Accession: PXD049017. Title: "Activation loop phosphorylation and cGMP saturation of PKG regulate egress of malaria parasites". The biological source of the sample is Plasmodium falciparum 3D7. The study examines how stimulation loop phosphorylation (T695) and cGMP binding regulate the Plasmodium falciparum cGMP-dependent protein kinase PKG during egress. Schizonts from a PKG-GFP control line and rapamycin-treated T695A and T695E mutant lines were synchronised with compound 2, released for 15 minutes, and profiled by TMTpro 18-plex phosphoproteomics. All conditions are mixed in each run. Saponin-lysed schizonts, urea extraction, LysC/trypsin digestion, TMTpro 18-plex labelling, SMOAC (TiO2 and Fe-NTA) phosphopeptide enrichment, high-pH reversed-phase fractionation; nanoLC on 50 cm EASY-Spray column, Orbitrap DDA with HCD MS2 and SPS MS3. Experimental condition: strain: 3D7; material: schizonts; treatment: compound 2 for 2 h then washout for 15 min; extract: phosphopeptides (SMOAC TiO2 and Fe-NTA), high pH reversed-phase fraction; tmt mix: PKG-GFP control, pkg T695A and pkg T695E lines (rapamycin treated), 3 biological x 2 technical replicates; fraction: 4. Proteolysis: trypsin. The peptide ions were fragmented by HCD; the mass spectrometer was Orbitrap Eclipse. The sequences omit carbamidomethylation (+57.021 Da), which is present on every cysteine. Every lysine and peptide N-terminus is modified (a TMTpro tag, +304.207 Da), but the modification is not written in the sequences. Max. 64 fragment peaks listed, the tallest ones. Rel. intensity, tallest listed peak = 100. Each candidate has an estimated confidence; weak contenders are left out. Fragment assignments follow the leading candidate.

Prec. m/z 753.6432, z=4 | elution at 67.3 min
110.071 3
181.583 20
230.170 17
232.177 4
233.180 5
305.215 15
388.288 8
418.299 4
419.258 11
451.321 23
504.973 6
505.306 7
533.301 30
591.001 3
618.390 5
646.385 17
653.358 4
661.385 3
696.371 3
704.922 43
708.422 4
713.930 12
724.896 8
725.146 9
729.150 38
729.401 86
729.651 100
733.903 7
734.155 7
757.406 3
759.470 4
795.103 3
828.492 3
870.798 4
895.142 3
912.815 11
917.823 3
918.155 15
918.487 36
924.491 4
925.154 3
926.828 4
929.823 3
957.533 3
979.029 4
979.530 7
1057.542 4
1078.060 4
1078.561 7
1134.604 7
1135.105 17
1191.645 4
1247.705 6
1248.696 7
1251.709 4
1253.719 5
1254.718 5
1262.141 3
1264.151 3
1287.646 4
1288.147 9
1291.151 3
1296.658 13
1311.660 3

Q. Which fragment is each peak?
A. y1 at 451.321, y3 at 708.422, y7³⁺ at 504.973, y9³⁺ at 591.001, y11²⁺ at 979.029, b1 at 419.258, b2 at 533.301, b3 at 646.385, b4 at 759.470, y6-NH3²⁺ at 704.922, y13-H3PO4²⁺ at 1078.060, y14-H3PO4²⁺ at 1134.604, y16-H2O²⁺ at 1288.147, b5-H3PO4 at 828.492, b6-H3PO4 at 957.533, a2 at 505.306, a3 at 618.390, precursor-H3PO4⁴⁺ at 729.150, cleaved tag at 305.215, precursor-H3PO4⁴⁺ isotope at 729.401, precursor-H3PO4⁴⁺ 2nd isotope at 729.651, y11²⁺ isotope at 979.530, y13-H3PO4²⁺ isotope at 1078.561, y14-H3PO4²⁺ isotope at 1135.105

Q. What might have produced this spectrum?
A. NNIIS[Phospho]EGEEESRKEQEK, high, 90%; else NNIISEGEEES[Phospho]RKEQEK, very low, 5%
Same sequence; the site is what is uncertain.